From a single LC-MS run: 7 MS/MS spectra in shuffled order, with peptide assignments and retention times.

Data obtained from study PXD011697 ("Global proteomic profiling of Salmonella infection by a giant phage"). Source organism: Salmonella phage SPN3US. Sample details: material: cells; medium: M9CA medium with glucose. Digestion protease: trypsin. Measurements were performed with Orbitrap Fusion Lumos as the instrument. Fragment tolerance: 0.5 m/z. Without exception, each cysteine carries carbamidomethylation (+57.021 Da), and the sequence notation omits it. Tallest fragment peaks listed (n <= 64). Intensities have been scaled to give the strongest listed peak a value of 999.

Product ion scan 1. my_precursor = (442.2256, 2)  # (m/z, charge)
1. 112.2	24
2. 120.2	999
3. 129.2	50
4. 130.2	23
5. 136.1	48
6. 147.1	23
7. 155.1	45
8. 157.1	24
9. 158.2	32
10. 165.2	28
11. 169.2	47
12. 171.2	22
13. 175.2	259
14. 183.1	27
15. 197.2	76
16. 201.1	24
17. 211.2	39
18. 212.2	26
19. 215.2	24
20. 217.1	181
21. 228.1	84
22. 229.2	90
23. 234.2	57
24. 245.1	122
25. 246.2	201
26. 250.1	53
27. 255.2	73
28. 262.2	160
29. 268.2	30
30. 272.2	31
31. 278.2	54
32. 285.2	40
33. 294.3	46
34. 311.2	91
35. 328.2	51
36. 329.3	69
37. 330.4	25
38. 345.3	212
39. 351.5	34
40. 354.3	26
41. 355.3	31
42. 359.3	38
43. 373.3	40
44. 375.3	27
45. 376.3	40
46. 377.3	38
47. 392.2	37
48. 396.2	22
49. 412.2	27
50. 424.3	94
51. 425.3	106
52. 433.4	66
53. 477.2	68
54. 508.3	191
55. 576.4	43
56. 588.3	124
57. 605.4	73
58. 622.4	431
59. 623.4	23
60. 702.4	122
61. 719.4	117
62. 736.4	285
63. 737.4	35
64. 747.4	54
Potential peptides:
1. FNNYVAR | 99%
Peaks accounted for: immonium Y at 136.1, y1-H2O at 157.1, y1 at 175.2, y2-H2O at 228.1, y2-NH3 at 229.2, a2 at 234.2, b2-NH3 at 245.1, y2 at 246.2, b2 at 262.2, y3-NH3 at 328.2, y3 at 345.3, b3 at 376.3, y4 at 508.3, y5-NH3 at 605.4, y5 at 622.4, y5 isotope at 623.4, y6-NH3 at 719.4, y6 at 736.4, y6 isotope at 737.4
RT (min): 40.6

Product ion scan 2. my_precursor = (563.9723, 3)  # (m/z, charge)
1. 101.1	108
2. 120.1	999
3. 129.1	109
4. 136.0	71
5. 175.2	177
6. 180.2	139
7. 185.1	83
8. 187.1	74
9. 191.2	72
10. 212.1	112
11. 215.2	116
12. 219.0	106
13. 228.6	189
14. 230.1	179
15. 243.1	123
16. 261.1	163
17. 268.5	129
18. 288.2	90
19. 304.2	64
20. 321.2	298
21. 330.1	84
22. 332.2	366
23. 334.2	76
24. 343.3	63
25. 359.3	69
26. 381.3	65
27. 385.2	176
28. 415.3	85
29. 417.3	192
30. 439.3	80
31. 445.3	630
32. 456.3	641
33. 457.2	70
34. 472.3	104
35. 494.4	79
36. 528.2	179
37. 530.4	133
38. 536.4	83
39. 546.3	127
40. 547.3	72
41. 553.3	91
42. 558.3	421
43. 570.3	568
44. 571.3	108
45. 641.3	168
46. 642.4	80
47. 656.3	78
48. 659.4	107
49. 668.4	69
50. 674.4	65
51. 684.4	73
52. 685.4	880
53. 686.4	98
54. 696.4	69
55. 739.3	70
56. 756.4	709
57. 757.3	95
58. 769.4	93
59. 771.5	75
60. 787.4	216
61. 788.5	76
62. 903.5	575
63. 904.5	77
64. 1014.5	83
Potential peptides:
1. LM[+15.9949]ALITQFADNPALR | 99%
Peaks accounted for: immonium F at 120.1, y1 at 175.2, y3++ at 180.2, y4++ at 228.6, b2-H2O at 243.1, b2 at 261.1, y2 at 288.2, a3 at 304.2, b3 at 332.2, y6++ at 343.3, y3 at 359.3, b7-H2O++ at 385.2, a4 at 417.3, y4-NH3 at 439.3, b4 at 445.3, y4 at 456.3, y4 isotope at 457.2, b9-H2O++ at 494.4, y5-NH3 at 553.3, b5 at 558.3, y5 at 570.3, y5 isotope at 571.3, b6-H2O at 641.3, b6-H2O isotope at 642.4, b6 at 659.4, y6-NH3 at 668.4, y6 at 685.4, y6 isotope at 686.4, y7-NH3 at 739.3, y7 at 756.4, y7 isotope at 757.3, b7-H2O at 769.4, b7 at 787.4, b7 isotope at 788.5, y8 at 903.5, y8 isotope at 904.5, y9-NH3 at 1014.5
RT (min): 85.2

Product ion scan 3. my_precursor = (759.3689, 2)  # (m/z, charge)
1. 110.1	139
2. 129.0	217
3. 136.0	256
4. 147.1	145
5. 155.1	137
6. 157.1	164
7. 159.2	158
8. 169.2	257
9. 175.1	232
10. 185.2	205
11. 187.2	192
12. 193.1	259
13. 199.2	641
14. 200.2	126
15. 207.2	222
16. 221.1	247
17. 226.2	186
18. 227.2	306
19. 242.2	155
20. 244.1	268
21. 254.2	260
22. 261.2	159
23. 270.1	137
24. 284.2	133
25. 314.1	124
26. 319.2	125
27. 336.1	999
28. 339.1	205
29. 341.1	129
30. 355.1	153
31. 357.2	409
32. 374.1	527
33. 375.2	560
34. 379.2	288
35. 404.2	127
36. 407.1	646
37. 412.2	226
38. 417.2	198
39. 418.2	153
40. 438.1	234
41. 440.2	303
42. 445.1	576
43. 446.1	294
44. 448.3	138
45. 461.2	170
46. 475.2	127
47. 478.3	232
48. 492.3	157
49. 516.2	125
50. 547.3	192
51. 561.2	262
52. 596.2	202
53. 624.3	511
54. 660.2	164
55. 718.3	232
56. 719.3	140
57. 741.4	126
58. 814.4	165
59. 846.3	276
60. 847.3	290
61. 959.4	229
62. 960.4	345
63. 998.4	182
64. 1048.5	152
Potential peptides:
1. GYDAIPSPGVWPATS | 99%
Peaks accounted for: immonium Y at 136.0, immonium W at 159.2, a2 at 193.1, y2 at 207.2, b2 at 221.1, b3 at 336.1, y4-H2O at 357.2, y4 at 375.2, a4 at 379.2, b4 at 407.1, a5 at 492.3, y5 at 561.2, y6 at 660.2, y8 at 814.4, y10 at 998.4
RT (min): 73.1

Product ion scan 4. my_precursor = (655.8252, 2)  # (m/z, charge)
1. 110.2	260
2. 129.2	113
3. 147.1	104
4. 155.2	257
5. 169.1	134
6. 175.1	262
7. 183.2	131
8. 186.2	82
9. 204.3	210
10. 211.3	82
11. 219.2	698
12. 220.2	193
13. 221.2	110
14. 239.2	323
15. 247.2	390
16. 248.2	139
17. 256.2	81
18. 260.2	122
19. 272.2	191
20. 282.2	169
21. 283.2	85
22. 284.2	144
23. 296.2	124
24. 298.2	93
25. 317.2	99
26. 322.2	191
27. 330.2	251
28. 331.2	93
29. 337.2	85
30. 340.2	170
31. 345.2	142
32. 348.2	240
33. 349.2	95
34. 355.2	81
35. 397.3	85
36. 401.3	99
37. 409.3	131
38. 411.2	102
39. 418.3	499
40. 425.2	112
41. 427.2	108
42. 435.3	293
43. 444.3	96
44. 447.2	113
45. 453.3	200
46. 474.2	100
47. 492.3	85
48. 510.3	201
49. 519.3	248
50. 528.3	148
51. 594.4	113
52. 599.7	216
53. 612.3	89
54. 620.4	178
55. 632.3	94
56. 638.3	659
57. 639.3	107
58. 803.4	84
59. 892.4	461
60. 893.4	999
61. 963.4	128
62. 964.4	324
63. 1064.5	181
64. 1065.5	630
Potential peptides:
1. M[+15.9949]VTAPYSAEGIR | 99%
Peaks accounted for: y1 at 175.1, a2 at 219.2, b2 at 247.2, b3-H2O at 330.2, y3 at 345.2, b3 at 348.2, b4-H2O at 401.3, y4 at 474.2, y5-NH3 at 528.3, y6 at 632.3, y8 at 892.4, y9 at 963.4, y10 at 1064.5
RT (min): 40.2

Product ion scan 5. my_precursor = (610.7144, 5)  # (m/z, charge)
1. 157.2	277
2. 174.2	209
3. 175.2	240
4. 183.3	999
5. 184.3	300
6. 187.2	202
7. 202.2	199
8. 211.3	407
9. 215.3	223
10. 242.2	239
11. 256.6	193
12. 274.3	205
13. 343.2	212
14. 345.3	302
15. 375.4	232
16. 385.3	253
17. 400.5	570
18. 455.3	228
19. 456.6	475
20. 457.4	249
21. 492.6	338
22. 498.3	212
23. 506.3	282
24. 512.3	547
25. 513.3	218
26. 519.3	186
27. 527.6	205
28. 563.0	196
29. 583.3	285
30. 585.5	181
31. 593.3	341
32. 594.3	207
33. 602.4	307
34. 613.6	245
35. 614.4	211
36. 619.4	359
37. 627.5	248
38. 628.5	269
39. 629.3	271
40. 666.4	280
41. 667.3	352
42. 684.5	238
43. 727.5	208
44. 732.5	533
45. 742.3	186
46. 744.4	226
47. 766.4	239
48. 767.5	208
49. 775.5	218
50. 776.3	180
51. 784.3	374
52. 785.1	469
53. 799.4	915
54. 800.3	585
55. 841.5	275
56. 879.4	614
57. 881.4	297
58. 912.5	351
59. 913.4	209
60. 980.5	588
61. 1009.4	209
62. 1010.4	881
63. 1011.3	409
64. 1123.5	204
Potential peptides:
1. NSLDSVSDRDHVLELLSDAAIGMVHLSR | 99%
Peaks accounted for: y1-H2O at 157.2, a2 at 174.2, y1 at 175.2, b2 at 202.2, y3 at 375.4, y9++ at 492.6, y4 at 512.3, y4 isotope at 513.3, y11++ at 585.5, y6 at 742.3, b14-H2O++ at 775.5, b14++ at 784.3, y7 at 799.4, y7 isotope at 800.3, y8 or y17++ at 912.5
RT (min): 103.5

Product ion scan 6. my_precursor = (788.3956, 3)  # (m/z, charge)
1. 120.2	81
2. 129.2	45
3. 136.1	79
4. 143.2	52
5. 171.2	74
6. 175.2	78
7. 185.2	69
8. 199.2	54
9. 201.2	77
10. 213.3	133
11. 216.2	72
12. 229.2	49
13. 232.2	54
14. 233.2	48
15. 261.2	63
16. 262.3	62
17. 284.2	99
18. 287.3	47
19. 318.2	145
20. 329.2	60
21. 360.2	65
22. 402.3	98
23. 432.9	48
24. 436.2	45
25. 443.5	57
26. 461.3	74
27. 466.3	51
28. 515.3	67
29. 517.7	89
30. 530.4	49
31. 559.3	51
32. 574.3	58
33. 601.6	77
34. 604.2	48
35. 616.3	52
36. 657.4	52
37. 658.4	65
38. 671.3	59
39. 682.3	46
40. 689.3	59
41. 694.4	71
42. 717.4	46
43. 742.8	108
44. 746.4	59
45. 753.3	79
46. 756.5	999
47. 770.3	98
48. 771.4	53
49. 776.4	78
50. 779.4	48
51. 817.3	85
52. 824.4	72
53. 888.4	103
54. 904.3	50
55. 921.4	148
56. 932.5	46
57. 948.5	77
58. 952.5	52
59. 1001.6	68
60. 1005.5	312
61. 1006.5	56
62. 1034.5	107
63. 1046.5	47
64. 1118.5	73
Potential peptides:
1. NTMDNGATVLDILGGDNFIGLGR | 99%
Peaks accounted for: immonium F at 120.2, y1 at 175.2, b2 at 216.2, y2 at 232.2, y4 at 402.3, y5 at 515.3, y12++ at 616.3, y7 at 776.4, b9 at 904.3, y9 at 948.5, y10 at 1005.5, y10 isotope at 1006.5, y11 at 1118.5
RT (min): 107.3

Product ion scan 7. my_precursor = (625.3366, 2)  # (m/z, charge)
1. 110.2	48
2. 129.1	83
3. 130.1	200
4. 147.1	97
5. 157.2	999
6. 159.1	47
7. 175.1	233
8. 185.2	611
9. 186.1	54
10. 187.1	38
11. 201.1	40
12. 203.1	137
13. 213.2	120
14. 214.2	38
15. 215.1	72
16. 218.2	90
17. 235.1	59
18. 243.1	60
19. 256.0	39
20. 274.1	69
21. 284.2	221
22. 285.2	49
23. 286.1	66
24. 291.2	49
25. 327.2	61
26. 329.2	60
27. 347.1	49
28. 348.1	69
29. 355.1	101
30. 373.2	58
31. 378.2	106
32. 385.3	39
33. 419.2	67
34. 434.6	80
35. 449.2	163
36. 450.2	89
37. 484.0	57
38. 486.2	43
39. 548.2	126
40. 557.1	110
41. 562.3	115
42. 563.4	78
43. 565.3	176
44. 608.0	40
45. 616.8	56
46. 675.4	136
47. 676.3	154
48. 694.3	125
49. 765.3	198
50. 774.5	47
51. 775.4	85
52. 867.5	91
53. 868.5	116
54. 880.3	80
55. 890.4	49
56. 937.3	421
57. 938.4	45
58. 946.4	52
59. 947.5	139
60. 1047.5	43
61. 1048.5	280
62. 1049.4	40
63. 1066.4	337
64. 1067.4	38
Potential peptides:
1. TTTGDVLIASGSK | 99%
Peaks accounted for: y1-H2O at 129.1, y1-NH3 at 130.1, y1 at 147.1, a2 at 175.1, b2-H2O at 185.2, b2 at 203.1, y3-NH3 at 274.1, b3-H2O at 286.1, y3 at 291.2, y7-H2O++ at 329.2, y4 at 378.2, y5 at 449.2, y6 at 562.3, y7 at 675.4, y8 at 774.5, y10 at 946.4, y11 at 1047.5
RT (min): 36.7